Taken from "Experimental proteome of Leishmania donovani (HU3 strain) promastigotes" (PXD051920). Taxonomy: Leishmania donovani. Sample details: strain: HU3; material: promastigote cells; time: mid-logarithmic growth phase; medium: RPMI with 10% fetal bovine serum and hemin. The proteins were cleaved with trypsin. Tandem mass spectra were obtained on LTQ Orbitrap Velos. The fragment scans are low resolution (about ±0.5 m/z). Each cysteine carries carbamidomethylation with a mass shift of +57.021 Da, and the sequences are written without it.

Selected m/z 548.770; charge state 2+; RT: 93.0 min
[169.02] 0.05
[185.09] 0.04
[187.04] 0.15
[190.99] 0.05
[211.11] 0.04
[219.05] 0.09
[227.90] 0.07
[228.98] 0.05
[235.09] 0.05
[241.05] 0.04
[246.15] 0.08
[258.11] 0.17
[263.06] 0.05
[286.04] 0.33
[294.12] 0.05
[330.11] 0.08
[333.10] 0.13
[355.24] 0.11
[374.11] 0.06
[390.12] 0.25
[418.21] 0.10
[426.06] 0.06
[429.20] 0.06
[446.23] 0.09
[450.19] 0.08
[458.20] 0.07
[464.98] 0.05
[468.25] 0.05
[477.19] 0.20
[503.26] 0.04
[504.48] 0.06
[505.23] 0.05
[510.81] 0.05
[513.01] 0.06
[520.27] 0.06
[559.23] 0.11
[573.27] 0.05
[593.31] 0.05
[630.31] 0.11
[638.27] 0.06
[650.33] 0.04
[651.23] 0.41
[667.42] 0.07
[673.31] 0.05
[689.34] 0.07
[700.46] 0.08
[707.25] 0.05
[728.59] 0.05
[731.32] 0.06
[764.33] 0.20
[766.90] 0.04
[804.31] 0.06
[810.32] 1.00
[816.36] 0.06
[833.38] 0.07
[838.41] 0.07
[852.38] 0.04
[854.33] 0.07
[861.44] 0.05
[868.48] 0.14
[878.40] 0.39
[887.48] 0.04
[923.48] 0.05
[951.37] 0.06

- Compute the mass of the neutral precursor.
  It comes to 1095.525 Da, via (m/z − 1.00728) × 2.

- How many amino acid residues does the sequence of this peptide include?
  10 residues long.

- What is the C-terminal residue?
  Arginine, R.

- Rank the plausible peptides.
  SMNLNFGSAR (very high)

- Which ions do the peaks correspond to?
  a_2 (190.99), b_2 (219.05), y_2 (246.15), b_3 or y_3 (333.10), y_4 (390.12), a_4 (418.21), b_4-NH3 (429.20), b_4 (446.23), y_9++ (505.23), y_5-NH3 (520.27), y_6 (651.23), b_6-H2O (689.34), b_6 (707.25), y_7 or b_7 (764.33), b_8-H2O (833.38), y_8-NH3 (861.44), y_8 (878.40)

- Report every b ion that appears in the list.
  b2, b4 and b6.

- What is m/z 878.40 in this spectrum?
  The annotation at m/z 878.40 is y_8, which stands for the last 8 residues (NLNFGSAR), charge 1+.

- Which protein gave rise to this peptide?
  glutamine--tRNA ligase (CGC21_1265, E9BCI8), residues 67 to 76 (shared; other genes: 2).

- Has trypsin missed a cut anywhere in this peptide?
  No.